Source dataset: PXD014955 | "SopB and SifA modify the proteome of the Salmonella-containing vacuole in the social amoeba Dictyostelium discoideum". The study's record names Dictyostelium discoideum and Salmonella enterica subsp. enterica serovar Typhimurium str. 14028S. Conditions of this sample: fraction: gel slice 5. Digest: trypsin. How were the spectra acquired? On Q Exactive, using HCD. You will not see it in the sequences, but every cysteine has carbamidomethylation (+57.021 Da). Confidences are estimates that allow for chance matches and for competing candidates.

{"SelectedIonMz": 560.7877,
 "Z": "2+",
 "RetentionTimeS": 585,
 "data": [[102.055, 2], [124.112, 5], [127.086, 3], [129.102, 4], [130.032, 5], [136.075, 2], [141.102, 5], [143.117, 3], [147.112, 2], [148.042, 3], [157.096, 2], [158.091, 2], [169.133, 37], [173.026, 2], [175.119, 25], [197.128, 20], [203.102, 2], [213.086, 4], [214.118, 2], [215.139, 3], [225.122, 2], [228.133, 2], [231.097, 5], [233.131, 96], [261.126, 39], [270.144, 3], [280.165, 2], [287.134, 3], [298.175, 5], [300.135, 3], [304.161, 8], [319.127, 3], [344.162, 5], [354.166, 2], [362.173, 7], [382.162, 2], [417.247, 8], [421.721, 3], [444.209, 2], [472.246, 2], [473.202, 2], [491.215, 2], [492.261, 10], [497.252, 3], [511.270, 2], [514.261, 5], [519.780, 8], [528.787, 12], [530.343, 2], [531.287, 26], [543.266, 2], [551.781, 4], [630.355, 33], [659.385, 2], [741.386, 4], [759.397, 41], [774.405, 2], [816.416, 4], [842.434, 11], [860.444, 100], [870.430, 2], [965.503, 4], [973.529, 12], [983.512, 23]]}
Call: M[+15.9949]LTEVNIER
Assignment confidence: near certain
Next best: none found
Formula: C46H81N13O17S; Theoretical neutral mass: 1119.5594 Da; Precursor error: +1.3 ppm; Intensity explained: 76%; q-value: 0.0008; Species: Dictyostelium discoideum; Precursor neutral mass: 1119.561 Da; Order not shown by the fragments: none
Matched peaks:
175.119 y1
304.161 y2
417.247 y3
531.287 y4
630.355 y5
759.397 y6
860.444 y7
973.529 y8
261.126 b2
362.173 b3
491.215 b4
158.091 y1-17
287.134 y2-17
514.261 y4-17
741.386 y6-18
842.434 y7-18
421.721 y7-18^2
197.128 b2-64
298.175 b3-64
344.162 b3-18
473.202 b4-18
233.131 a2
528.787 parent-64^2
551.781 parent-18^2
203.102 TE-28 internal
213.086 TE-18 internal
214.118 VN internal
215.139 LT internal
228.133 NI internal
231.097 TE internal
444.209 TEVN internal
102.055 imm. E